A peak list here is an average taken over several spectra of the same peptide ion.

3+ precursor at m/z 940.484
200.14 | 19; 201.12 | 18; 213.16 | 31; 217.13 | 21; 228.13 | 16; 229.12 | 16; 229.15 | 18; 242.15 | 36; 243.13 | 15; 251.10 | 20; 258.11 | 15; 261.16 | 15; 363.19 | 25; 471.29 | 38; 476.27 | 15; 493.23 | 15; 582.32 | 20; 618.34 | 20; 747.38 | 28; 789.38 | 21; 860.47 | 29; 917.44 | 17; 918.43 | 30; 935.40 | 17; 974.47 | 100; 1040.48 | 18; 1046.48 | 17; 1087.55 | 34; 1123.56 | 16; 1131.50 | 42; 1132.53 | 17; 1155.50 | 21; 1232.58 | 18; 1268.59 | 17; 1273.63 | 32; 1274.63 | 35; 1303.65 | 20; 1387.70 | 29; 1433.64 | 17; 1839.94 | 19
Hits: {"IVFVDVRPDTMN(deam)IDETLIEAAITDK": "high"}
Modifications: deamidation on N12; Elemental formula: C124H203N29O43S; Monoisotopic mass: 2818.4310 Da; Intensity explained: 17%; Bond coverage: 7 of 24; Protein's organism: Escherichia coli
What each peak is: 213.16 = b2; 860.47 = y8; 747.38 = y7; 363.19 = y3; 618.34 = y6; 1123.56 = y20^2; 476.27 = y4

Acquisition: Organism: Escherichia coli. Spectra were acquired by HCD fragmentation.